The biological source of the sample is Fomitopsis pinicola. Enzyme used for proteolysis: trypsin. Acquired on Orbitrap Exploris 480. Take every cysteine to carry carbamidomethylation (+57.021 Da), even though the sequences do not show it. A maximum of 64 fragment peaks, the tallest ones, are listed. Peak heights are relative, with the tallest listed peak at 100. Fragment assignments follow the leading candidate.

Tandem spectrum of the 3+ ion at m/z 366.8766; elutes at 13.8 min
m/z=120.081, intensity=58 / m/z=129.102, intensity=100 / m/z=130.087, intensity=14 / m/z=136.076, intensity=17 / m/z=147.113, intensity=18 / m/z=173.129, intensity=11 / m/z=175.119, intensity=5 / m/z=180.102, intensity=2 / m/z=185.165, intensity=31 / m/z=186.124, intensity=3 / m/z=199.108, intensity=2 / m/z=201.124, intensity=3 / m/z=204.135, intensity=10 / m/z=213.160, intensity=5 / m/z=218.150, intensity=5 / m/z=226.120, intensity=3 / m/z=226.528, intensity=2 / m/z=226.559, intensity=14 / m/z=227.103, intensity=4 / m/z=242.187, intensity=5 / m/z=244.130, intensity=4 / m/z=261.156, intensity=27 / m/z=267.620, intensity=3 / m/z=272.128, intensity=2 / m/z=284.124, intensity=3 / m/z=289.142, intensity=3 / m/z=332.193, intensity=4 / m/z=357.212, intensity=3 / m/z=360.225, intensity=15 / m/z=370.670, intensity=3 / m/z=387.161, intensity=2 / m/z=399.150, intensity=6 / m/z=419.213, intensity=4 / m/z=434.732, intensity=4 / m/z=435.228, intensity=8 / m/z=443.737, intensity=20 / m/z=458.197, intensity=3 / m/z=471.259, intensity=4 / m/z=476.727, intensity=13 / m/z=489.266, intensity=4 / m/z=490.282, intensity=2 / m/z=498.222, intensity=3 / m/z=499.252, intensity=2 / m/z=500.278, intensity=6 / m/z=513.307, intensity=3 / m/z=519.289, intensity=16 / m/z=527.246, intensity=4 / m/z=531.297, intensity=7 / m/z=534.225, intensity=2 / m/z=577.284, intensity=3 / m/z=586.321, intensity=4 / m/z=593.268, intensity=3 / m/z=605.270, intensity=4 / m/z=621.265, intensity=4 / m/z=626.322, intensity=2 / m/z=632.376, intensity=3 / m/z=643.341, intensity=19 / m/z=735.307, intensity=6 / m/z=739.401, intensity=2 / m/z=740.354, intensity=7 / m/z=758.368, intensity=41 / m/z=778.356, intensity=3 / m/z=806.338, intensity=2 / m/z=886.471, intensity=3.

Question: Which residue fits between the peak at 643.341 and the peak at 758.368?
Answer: Taking the difference yields 115.027, in agreement with aspartate (D), residue mass 115.027.

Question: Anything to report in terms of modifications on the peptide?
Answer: No, none.

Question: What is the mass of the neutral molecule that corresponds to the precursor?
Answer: Mass (neutral) 1097.608 Da, computed as (m/z − 1.00728) × 3.

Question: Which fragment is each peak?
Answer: 147.113 (y(1)), 204.135 (y(2)), 261.156 (y(3)), 360.225 (y(4)), 489.266 (y(5)), 586.321 (y(6)), 643.341 (y(7)), 758.368 (y(8)), 886.471 (y(9)), 443.737 (y(9)++), 500.278 (y(10)++), 213.160 (b(2)), 513.307 (b(5)), 739.401 (b(7)), 129.102 (y(1)-H2O), 130.087 (y(1)-NH3), 186.124 (y(2)-H2O), 244.130 (y(3)-NH3), 471.259 (y(5)-H2O), 626.322 (y(7)-NH3), 740.354 (y(8)-H2O), 434.732 (y(9)-H2O++), 185.165 (a(2)), 199.108 (internal PE-CO), 227.103 (internal PE), 242.187 (internal LK), 284.124 (internal GPE), 357.212 (internal LKD), 399.150 (internal DGPE)

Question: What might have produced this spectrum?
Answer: VLKDGPEVGGK 99%

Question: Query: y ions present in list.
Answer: y1, y2, y3, y4, y5, y6, y7, y8, y9 and y10.

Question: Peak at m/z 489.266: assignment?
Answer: The ion y(5) gives the peak at m/z 489.266; it corresponds to the last 5 residues (EVGGK), charge 1+.

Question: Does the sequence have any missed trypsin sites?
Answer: 1 in total, after K3.

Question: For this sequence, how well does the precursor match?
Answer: That is an error of -0.1 ppm, since the calculated m/z is 366.8766.